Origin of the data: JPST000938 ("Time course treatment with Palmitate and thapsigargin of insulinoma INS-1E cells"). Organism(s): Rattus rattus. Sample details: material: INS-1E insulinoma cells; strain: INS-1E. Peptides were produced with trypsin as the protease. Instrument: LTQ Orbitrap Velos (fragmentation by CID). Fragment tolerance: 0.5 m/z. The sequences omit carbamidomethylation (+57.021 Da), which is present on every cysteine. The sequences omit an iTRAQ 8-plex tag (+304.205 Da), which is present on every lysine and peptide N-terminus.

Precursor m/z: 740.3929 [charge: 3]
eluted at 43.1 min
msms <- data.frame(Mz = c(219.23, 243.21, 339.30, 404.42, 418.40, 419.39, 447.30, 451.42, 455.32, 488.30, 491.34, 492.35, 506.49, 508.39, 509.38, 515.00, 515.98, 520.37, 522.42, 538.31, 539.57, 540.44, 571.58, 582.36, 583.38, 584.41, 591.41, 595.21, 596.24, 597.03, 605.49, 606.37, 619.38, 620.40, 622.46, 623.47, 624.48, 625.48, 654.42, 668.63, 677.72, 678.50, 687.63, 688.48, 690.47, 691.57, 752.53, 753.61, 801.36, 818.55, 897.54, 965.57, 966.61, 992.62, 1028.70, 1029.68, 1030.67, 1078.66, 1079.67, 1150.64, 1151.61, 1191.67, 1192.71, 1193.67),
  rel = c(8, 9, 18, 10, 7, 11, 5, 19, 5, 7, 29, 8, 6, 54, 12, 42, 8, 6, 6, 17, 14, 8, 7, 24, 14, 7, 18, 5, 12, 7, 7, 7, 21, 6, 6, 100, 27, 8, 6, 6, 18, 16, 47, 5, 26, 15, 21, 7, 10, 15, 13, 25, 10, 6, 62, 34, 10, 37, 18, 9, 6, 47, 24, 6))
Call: NTASDGDLIPLQAQSTQR - 0.99
Molecular formula: C85[13C]7H155N28[15N]O34 | Calculated mass: 2218.1496 Da | Error: +3.3 ppm | Bonds covered: 11 of 17 | Observed mass: 2218.157 Da | Order taken from the database: S4-D7, P10-L11, T16-R18
Ions assigned: y3 +TQR 404.42 | y4 +S 491.34 | y5 +Q 619.38 | y6 +A 690.47 | y7 +Q 818.55 | y9 +PL 1028.70 | y9^2+ 515.00 | y10^2+ +I 571.58 | b1 +N 419.39 | b2 +T 520.37 | b3 +A 591.41 | b7 965.57 | b8 +L 1078.66 | b9 +I 1191.67 | y5 isotope 620.40 | y6 isotope 691.57 | b7 isotope 966.61 | y9 isotope 1029.68 | b8 isotope 1079.67 | b9 isotope 1192.71